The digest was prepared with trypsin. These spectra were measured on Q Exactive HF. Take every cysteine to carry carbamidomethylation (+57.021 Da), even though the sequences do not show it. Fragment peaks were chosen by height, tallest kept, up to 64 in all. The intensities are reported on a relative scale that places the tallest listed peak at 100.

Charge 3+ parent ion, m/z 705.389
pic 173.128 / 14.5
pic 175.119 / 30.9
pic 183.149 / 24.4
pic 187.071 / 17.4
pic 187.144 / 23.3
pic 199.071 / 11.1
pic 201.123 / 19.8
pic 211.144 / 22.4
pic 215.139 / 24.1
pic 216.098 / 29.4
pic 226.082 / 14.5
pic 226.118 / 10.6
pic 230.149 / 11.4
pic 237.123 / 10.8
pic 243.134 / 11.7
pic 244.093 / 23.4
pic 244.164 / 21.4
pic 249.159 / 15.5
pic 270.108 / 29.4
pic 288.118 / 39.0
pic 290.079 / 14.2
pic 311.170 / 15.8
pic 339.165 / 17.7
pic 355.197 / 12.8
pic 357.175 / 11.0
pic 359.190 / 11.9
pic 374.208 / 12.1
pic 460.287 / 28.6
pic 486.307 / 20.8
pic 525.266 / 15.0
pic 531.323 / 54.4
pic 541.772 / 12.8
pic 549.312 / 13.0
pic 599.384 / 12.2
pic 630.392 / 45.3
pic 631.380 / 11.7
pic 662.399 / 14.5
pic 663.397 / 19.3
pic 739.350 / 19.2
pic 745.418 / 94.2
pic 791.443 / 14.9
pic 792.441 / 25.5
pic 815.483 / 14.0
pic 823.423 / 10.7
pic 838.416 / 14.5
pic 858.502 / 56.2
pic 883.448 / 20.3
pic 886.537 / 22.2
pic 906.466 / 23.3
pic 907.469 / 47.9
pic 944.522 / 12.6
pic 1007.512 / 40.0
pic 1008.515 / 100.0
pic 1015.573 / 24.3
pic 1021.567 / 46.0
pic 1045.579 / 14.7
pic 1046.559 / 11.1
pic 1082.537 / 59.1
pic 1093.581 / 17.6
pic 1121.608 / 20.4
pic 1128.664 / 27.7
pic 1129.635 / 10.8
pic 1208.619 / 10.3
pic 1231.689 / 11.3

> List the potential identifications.
1) TKEPGALGEPLYLDVAATLR (confidence 0.99)

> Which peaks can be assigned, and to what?
175.119 (y_1), 226.118 (int. PGA), 230.149 (b_2), 355.197 (int. KEP), 357.175 (int. DVAA), 359.190 (b_3), 374.208 (int. PLY), 460.287 (y_4), 525.266 (int. PGALGE), 531.323 (y_5), 630.392 (y_6), 745.418 (y_7), 792.441 (y_15-H2O 2+), 858.502 (y_8), 883.448 (b_9), 1021.567 (y_9), 1093.581 (b_11), 1231.689 (y_11)